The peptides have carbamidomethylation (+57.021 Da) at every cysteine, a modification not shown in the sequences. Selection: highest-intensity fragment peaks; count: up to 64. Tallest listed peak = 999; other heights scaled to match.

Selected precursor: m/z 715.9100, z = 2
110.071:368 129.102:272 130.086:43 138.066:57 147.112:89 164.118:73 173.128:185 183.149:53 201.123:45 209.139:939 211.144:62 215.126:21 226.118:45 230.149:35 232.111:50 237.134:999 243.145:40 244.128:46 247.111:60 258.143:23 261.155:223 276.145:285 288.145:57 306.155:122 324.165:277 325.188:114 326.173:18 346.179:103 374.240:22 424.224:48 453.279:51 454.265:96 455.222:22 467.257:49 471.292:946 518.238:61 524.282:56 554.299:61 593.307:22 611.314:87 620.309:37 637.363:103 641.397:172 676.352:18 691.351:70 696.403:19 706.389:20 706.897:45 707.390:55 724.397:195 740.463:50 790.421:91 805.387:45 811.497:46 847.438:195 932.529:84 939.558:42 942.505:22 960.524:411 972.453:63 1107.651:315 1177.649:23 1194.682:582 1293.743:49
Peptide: HVSPAGAAVGIPLNK, very high, 99%
Molecular formula: C64H107N19O18; Calculated monoisotopic mass: 1429.8041 Da; Mass error: +0.9 ppm; Bond coverage: 12 of 14; Neutral mass: 1429.805 Da
Ions assigned: 147.112: y1 +K; 261.155: y2 +N; 374.240: y3 +L; 471.292: y4 +P; 641.397: y6 +GI; 740.463: y7 +V; 811.497: y8 +A; 939.558: y10 +GA; 1107.651: y12 +PA; 1194.682: y13 +S; 1293.743: y14 +V; 237.134: b2 +HV; 324.165: b3 +S; 620.309: b7; 691.351: b8 +A; 346.179: b8^2+; 790.421: b9 +V; 847.438: b10 +G; 424.224: b10^2+; 960.524: b11 +I; 129.102: y1-H2O; 130.086: y1-NH3; 243.145: y2-H2O; 244.128: y2-NH3; 453.279: y4-H2O; 454.265: y4-NH3; 1177.649: y13-NH3; 306.155: b3-H2O; 942.505: b11-H2O; 209.139: a2; 932.529: a11; 706.897: parent-H2O^2+; 707.390: parent-NH3^2+; 183.149: internal-IP-CO; 211.144: internal-IP; 226.118: internal-PAG; 325.188: internal-PLN; 467.257: internal-PAGAAV; 110.071: immonium H

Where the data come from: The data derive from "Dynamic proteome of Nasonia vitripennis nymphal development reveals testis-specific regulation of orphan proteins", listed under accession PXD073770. Sample organism: Nasonia vitripennis. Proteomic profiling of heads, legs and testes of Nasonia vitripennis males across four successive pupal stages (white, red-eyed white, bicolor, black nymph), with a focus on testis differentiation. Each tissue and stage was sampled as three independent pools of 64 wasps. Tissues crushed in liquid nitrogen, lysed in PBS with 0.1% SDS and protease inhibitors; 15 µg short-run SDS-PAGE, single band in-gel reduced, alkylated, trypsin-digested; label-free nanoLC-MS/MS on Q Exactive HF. Enzyme: trypsin. The instrument in this experiment was Q Exactive HF.